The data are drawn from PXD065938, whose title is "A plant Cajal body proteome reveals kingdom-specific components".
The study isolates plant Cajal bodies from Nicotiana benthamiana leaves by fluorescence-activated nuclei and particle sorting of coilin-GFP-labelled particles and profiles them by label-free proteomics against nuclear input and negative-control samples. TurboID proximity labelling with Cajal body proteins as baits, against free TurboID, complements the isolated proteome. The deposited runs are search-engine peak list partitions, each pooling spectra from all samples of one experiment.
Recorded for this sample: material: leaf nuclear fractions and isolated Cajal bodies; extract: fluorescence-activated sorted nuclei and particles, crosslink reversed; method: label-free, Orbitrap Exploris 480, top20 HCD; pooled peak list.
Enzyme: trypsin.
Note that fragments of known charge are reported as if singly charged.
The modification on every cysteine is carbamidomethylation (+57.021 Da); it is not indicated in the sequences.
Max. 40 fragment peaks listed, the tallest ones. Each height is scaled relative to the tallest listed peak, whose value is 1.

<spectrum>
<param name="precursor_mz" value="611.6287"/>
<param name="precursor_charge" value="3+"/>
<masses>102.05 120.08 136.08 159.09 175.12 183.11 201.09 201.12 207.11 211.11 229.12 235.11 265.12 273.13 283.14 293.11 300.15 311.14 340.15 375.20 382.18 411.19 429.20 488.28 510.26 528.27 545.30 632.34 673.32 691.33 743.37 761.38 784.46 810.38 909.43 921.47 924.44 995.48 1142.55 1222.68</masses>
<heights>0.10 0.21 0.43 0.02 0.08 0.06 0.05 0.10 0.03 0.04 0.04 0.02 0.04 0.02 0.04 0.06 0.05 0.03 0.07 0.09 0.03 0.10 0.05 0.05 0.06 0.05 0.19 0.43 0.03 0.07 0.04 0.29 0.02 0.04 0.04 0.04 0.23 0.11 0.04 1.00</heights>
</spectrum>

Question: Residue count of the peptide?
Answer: It contains 16 residues.

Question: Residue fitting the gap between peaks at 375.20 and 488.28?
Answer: The two peaks differ by 113.08; this matches leucine or isoleucine (L/I), residue mass 113.08.

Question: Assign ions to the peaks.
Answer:
175.12: y1
375.20: y3
488.28: y4
545.30: y5
632.34: y6
761.38: y7
924.44: y8
995.48: y9
1142.55: y10
229.12: b2
429.20: b4
528.27: b5
691.33: b6
909.43: b8
743.37: y7-18
211.11: b2-18
340.15: b3-18
411.19: b4-18
510.26: b5-18
673.32: b6-18
102.05: a1
201.12: a2
201.09: int EA
207.11: int AY-28
235.11: int AY
265.12: int YE-28
283.14: int YF-28
293.11: int YE
300.15: int VEA
311.14: int YF
382.18: int YFA
120.08: imm(F)
136.08: imm(Y)

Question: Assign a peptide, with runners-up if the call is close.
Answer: EVEAVYFAYESGLAER
Est. probability: 0.99

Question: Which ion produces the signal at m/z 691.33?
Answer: Peak m/z 691.33 -> b6: the first 6 residues (EVEAVY), charge 1+.